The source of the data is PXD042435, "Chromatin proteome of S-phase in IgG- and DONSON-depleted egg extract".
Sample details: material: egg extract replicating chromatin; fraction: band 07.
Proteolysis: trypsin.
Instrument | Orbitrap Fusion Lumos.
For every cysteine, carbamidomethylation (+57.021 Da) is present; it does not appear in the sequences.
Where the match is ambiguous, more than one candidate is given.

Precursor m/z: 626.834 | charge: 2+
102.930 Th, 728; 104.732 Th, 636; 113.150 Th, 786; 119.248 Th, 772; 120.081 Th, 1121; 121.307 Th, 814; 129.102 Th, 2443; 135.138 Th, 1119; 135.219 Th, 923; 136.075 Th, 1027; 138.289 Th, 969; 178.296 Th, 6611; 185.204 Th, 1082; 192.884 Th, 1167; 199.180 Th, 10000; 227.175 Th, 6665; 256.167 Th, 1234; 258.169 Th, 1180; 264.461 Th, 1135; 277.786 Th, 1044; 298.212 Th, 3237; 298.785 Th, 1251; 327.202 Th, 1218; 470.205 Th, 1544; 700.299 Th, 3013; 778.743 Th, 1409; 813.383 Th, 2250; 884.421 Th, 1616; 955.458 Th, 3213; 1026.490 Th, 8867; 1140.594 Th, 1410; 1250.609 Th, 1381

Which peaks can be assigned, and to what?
{"y3": 470.205, "y5": 700.299, "y6": 813.383, "y7": 884.421, "y8": 955.458, "y9": 1026.490, "b2": 227.175, "b3": 298.212, "y1-H2O": 129.102, "a2": 199.180, "internal-LAA": 256.167, "internal-LAAA": 327.202, "imm. Y": 136.075}

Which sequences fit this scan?
ILAAALTECYK
Reliability: 99%

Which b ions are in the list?
b2 and b3.

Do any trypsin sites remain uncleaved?
No.

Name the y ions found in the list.
y3, y5, y6, y7, y8 and y9.

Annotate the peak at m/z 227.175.
m/z 227.175 is identified as b2, representing the first 2 residues (IL), charge 1+.